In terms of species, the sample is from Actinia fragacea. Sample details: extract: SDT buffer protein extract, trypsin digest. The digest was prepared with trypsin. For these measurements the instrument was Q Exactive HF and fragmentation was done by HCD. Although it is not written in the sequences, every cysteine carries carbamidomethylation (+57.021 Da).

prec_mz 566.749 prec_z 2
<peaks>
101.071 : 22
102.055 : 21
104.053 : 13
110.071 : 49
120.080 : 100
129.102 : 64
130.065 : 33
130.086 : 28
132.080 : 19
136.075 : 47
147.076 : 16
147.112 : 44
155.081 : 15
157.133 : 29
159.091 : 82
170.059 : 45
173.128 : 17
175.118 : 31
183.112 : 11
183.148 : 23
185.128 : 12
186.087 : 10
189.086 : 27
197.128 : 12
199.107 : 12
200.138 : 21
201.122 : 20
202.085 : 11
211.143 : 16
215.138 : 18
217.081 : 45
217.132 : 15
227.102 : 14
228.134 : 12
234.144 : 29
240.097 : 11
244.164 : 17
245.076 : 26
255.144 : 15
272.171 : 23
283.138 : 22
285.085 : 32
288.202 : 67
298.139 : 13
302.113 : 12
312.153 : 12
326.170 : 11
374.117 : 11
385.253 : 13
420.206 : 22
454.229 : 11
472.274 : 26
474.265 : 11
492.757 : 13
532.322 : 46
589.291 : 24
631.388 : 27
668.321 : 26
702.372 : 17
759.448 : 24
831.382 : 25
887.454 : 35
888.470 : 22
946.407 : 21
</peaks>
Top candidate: WDYTFGESK (prob. 99%)
Theoretical neutral mass: 1131.4873 Da
Intensity explained: 32%
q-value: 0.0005
From protein: Actin-related protein 2 (LOC116289565, A0A6P8HB76)
Neutral mass: 1131.483 Da
Matched peaks:
<peaks>
101.071 : 22 (?)
102.055 : 21 (imm(E))
104.053 : 13 (?)
110.071 : 49 (?)
120.080 : 100 (imm(F))
129.102 : 64 (y1-H2O)
130.065 : 33 (?)
130.086 : 28 (y1-NH3)
132.080 : 19 (?)
136.075 : 47 (imm(Y))
147.076 : 16 (?)
147.112 : 44 (y1)
155.081 : 15 (?)
157.133 : 29 (?)
159.091 : 82 (imm(W))
170.059 : 45 (?)
173.128 : 17 (?)
175.118 : 31 (?)
183.112 : 11 (?)
183.148 : 23 (?)
185.128 : 12 (?)
186.087 : 10 (?)
189.086 : 27 (?)
197.128 : 12 (?)
199.107 : 12 (?)
200.138 : 21 (?)
201.122 : 20 (?)
202.085 : 11 (?)
211.143 : 16 (?)
215.138 : 18 (?)
217.081 : 45 (?)
217.132 : 15 (?)
227.102 : 14 (?)
228.134 : 12 (?)
234.144 : 29 (y2)
240.097 : 11 (?)
244.164 : 17 (?)
245.076 : 26 (?)
255.144 : 15 (?)
272.171 : 23 (?)
283.138 : 22 (?)
285.085 : 32 (?)
288.202 : 67 (?)
298.139 : 13 (?)
302.113 : 12 (b2)
312.153 : 12 (?)
326.170 : 11 (?)
374.117 : 11 (?)
385.253 : 13 (?)
420.206 : 22 (y4)
454.229 : 11 (?)
472.274 : 26 (?)
474.265 : 11 (?)
492.757 : 13 (?)
532.322 : 46 (?)
589.291 : 24 (?)
631.388 : 27 (?)
668.321 : 26 (y6)
702.372 : 17 (?)
759.448 : 24 (?)
831.382 : 25 (y7)
887.454 : 35 (?)
888.470 : 22 (?)
946.407 : 21 (y8)
</peaks>